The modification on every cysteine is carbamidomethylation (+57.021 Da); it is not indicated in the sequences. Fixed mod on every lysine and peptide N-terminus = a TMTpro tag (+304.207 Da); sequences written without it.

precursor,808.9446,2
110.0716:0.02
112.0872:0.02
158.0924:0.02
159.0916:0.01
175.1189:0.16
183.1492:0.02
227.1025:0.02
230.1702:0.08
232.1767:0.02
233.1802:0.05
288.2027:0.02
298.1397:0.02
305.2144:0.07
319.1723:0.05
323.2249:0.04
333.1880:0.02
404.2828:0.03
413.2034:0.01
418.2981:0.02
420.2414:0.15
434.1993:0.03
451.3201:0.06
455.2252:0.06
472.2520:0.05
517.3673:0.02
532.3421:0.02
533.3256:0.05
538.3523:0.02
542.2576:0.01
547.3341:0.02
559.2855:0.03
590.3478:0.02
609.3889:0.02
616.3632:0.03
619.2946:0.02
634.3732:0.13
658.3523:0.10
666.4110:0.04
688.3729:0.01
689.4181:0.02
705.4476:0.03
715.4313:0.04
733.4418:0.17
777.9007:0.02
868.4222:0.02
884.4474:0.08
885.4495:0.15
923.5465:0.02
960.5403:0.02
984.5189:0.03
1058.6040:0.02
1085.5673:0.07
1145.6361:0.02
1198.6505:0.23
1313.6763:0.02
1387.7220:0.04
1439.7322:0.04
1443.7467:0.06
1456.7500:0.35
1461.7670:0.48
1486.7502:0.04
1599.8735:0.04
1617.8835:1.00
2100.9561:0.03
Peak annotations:
175.12	y1 +R
472.25	y4 +PAE
559.29	y5 +S
658.35	y6 +V
884.45	y8 +PE
420.24	b1 +D
533.33	b2 +L
634.37	b3 +T
733.44	b4 +V
1058.60	b7 +PEV
1145.64	b8 +S
158.09	y1-17
455.23	y4-17
542.26	y5-17
616.36	b3-18
715.43	b4-18
705.45	a4
298.14	int. PAE
413.20	int. PEVS
112.09	immonium R-17
305.21	whole tag
Call: DLTVPEVSPAER
Estimated probability: 0.99
Mods: only the fixed ones; Formula: C64[13C]7H118N16[15N]2O24; Calculated mass: 1615.8742 Da; Precursor error: +0.3 ppm; Explained intensity: 28%; Bonds covered: 8 of 11; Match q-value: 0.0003; Protein: Acyl-CoA dehydrogenase family member 11 (ACAD11, A0A9F2KTS9); Species: Python bivittatus; Observed mass: 1615.875 Da; Residues whose order the peaks leave open: P5-E6, P9-E11

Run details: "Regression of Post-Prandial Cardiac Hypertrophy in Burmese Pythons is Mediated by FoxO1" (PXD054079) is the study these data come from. The sample comes from Python bivittatus. Proteins were cut into peptides with trypsin. For these measurements the instrument was Q Exactive HF-X. Charge deconvolution was applied to those fragments whose charge was readable.